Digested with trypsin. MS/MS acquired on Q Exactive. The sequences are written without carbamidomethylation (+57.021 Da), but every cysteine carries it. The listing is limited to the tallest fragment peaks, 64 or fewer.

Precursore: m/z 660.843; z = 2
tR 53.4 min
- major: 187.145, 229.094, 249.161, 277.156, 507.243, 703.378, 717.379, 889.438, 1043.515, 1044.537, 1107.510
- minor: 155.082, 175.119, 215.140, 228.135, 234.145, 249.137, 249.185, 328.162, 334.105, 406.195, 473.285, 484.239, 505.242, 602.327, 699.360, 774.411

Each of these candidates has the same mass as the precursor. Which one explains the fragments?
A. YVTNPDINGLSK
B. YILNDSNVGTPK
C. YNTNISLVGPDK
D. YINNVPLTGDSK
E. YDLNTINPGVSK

D, sequence YINNVPLTGDSK. b and y ions with a match: 1 for A, 2 for B, 0 for C, 7 for D and 1 for E.

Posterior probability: 0.99
Assigned peaks: 234.145 is y2 +SK | 406.195 is y4 +GD | 507.243 is y5 +T | 717.379 is y7 +PL | 1044.537 is y10 +NNV | 277.156 is b2 +YI | 505.242 is b4 +NN | 249.161 is a2 | 187.145 is internal LT-CO | 215.140 is internal LT | 228.135 is internal IN | 229.094 is internal NN | 328.162 is internal NNV | 484.239 is internal PLTGD